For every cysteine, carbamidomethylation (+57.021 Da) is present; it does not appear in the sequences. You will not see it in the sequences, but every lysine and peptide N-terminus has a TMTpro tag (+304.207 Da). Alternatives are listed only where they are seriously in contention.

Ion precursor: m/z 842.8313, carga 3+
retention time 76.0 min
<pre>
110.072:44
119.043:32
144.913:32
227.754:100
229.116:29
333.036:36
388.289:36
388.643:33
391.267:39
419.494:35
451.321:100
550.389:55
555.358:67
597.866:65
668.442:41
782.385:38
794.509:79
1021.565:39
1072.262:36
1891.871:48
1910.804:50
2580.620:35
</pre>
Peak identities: 451.32 y(1); 550.39 y(2); 794.51 y(4); 555.36 b(2); 668.44 b(3); 391.27 b(4) 2+; 597.87 b(8) 2+; 110.07 imm. H
Suggested sequence: LHIIEVGQPAAGNQPFVK
Certainty: 90%
Mods: only the fixed ones; Chemical formula: C104[13C]14H190N26[15N]4O30; Calculated mass: 2525.4615 Da; Error: +4.2 ppm; Backbone bonds with an ion: 7 of 17; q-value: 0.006; Organism: Homo sapiens; Neutral mass: 2525.472 Da; Order not fixed by the main ion series: L1-H2, E5-Q8, P9-Q14, P15-F16

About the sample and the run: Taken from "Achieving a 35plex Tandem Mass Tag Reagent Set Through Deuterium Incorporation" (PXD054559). The biological material was derived from Homo sapiens. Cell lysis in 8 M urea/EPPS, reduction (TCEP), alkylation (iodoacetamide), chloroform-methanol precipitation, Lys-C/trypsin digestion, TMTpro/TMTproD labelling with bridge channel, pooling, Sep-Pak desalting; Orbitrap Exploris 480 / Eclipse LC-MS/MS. Conditions of this sample: material: cells. Peptides were produced with trypsin as the protease. Dissociation method: HCD.